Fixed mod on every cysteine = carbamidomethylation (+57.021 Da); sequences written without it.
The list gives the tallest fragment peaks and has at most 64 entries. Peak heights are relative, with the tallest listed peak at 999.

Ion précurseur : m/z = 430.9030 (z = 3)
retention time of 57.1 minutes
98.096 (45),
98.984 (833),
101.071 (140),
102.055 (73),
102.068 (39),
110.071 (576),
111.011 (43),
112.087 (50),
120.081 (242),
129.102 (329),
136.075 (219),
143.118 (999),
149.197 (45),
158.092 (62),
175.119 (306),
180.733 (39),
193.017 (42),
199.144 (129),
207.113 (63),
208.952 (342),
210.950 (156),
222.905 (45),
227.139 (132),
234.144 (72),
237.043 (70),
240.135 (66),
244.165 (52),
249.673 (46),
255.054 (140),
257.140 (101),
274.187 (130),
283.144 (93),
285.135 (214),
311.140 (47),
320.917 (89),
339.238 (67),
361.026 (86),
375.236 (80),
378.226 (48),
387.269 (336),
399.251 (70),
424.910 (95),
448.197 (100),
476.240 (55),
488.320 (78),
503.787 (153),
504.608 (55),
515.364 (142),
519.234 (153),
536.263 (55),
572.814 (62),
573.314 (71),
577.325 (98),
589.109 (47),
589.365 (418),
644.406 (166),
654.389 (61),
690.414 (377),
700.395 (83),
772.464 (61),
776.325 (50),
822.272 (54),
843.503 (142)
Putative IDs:
1. HFYAQEKLVR [99%]
Calculated mass: 1289.6881 Da; Precursor mass error: -0.7 ppm; Bonds covered: 9 of 9; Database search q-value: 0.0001; Residues the ladder does not order: none
Matched peaks:
98.096 (45) (n/a),
98.984 (833) (n/a),
101.071 (140) (imm(Q)),
102.055 (73) (imm(E)),
102.068 (39) (n/a),
110.071 (576) (imm(H)),
111.011 (43) (n/a),
112.087 (50) (imm(R-NH3)),
120.081 (242) (imm(F)),
129.102 (329) (n/a),
136.075 (219) (imm(Y)),
143.118 (999) (n/a),
149.197 (45) (n/a),
158.092 (62) (y1-NH3),
175.119 (306) (y1),
180.733 (39) (n/a),
193.017 (42) (n/a),
199.144 (129) (n/a),
207.113 (63) (n/a),
208.952 (342) (n/a),
210.950 (156) (n/a),
222.905 (45) (n/a),
227.139 (132) (n/a),
234.144 (72) (n/a),
237.043 (70) (n/a),
240.135 (66) (n/a),
244.165 (52) (n/a),
249.673 (46) (y4-NH3++),
255.054 (140) (n/a),
257.140 (101) (a2),
274.187 (130) (y2),
283.144 (93) (n/a),
285.135 (214) (b2),
311.140 (47) (n/a),
320.917 (89) (n/a),
339.238 (67) (n/a),
361.026 (86) (n/a),
375.236 (80) (n/a),
378.226 (48) (y6-NH3++),
387.269 (336) (y3),
399.251 (70) (n/a),
424.910 (95) (n/a),
448.197 (100) (b3),
476.240 (55) (n/a),
488.320 (78) (n/a),
503.787 (153) (y8++),
504.608 (55) (n/a),
515.364 (142) (y4),
519.234 (153) (b4),
536.263 (55) (n/a),
572.814 (62) (n/a),
573.314 (71) (n/a),
577.325 (98) (y9++),
589.109 (47) (n/a),
589.365 (418) (n/a),
644.406 (166) (y5),
654.389 (61) (n/a),
690.414 (377) (n/a),
700.395 (83) (n/a),
772.464 (61) (y6),
776.325 (50) (b6),
822.272 (54) (n/a),
843.503 (142) (y7)

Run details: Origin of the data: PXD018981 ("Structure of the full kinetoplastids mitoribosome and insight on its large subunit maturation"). The study covers Leishmania tarentolae and Trypanosoma cruzi cruzi. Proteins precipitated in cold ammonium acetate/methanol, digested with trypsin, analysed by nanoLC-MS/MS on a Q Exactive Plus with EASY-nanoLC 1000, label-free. The digesting enzyme was trypsin.